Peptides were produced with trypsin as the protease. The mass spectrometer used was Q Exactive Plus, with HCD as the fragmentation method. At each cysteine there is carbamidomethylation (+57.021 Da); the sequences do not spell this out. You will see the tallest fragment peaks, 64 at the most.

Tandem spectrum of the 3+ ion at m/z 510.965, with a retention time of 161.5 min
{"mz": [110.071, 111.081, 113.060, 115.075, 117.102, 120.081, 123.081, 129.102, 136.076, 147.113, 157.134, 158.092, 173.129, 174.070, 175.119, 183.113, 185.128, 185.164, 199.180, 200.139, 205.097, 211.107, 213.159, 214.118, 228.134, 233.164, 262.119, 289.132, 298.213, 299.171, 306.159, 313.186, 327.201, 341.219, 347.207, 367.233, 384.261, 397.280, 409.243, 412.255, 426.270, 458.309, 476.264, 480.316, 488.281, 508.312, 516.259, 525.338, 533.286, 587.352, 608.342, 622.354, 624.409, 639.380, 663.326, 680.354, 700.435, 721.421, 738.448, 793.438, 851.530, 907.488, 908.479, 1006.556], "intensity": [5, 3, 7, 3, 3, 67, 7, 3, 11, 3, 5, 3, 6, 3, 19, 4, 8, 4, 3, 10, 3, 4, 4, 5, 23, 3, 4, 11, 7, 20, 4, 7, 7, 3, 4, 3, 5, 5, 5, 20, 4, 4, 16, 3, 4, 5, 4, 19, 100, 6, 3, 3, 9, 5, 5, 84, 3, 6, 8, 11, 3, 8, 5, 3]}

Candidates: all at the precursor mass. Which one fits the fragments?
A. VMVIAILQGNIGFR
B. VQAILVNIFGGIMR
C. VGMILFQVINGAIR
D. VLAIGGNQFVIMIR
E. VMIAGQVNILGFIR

B (VQAILVNIFGGIMR). Compare the matched b and y ions: 1 for A, 15 for B, 1 for C, 3 for D and 1 for E.

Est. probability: 99%
Assigned peaks:
m/z 175.119: y1
m/z 306.159: y2
m/z 476.264: y4
m/z 533.286: y5
m/z 680.354: y6
m/z 793.438: y7
m/z 907.488: y8
m/z 1006.556: y9
m/z 228.134: b2
m/z 299.171: b3
m/z 412.255: b4
m/z 525.338: b5
m/z 624.409: b6
m/z 738.448: b7
m/z 851.530: b8
m/z 158.092: y1-NH3
m/z 289.132: y2-NH3
m/z 516.259: y5-NH3
m/z 663.326: y6-NH3
m/z 211.107: b2-NH3
m/z 508.312: b5-NH3
m/z 721.421: b7-NH3
m/z 200.139: a2
m/z 384.261: a4
m/z 157.134: int AI-CO
m/z 185.128: int AI
m/z 185.164: int LV-CO
m/z 205.097: int FG
m/z 213.159: int LV
m/z 214.118: int VN
m/z 262.119: int FGG
m/z 298.213: int AIL
m/z 313.186: int QAI
m/z 327.201: int LVN
m/z 397.280: int AILV
m/z 426.270: int QAIL
m/z 120.081: F immonium